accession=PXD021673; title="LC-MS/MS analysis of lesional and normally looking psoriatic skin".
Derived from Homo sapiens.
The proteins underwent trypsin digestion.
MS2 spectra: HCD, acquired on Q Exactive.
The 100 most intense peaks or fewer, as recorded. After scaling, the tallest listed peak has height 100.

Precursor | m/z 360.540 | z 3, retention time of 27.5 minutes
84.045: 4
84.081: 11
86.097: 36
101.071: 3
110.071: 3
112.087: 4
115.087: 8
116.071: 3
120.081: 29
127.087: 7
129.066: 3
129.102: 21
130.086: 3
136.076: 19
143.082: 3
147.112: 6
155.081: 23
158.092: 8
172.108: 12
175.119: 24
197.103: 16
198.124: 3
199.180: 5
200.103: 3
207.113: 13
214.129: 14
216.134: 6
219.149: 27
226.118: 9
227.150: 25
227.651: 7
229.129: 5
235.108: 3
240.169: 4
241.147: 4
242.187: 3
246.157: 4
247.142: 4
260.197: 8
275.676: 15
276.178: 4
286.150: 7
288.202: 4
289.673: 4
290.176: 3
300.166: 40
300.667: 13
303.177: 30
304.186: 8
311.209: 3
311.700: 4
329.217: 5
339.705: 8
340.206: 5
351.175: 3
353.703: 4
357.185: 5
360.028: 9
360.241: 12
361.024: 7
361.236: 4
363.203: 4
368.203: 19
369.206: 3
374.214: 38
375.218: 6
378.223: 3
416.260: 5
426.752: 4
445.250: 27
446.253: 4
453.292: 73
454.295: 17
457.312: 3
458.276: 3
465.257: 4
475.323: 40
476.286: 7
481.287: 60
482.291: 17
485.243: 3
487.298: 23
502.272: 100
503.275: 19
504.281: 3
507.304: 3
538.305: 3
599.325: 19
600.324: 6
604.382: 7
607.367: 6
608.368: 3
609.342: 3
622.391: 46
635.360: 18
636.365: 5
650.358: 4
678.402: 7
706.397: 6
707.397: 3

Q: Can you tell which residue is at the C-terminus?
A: Arginine, written R.

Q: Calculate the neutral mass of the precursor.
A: 1078.598 Da, the result of (m/z minus 1.00728) times 3.

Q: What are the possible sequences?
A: GRPGLPGAAGAR
Reliability: very strong
Alternatives: none in contention

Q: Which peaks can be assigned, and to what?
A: 86.097 (Imm-L/I), 101.071 (int GA-CO), 112.087 (Imm-R-NH3), 115.087 (int AA-CO), 127.087 (int PG-CO), 129.066 (int GA), 143.082 (int AA), 155.081 (int PG), 158.092 (y1-NH3), 175.119 (y1), 197.103 (b2-NH3), 200.103 (int GAA), 214.129 (b2), 226.118 (int PGA), 229.129 (y2-NH3), 241.147 (b5++), 246.157 (y2), 286.150 (y3-NH3), 289.673 (b6++), 290.176 (b6++ M+1), 300.166 (y7++), 300.667 (y7++ M+1), 303.177 (y3), 340.206 (a4), 351.175 (b4-NH3), 353.703 (b8++), 357.185 (y4-NH3), 368.203 (b4), 369.206 (b4 M+1), 374.214 (y4), 375.218 (y4 M+1), 445.250 (y5), 446.253 (y5 M+1), 453.292 (a5), 454.295 (a5 M+1), 481.287 (b5), 482.291 (b5 M+1), 485.243 (y6-NH3), 502.272 (y6), 503.275 (y6 M+1), 504.281 (y6 M+2), 599.325 (y7), 600.324 (y7 M+1), 607.367 (a7), 608.368 (a7 M+1), 635.360 (b7), 636.365 (b7 M+1), 678.402 (a8), 706.397 (b8), 707.397 (b8 M+1)

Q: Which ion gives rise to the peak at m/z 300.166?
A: Assignment for m/z 300.166: y7++, i.e. the last 7 residues (PGAAGAR), charge 2+.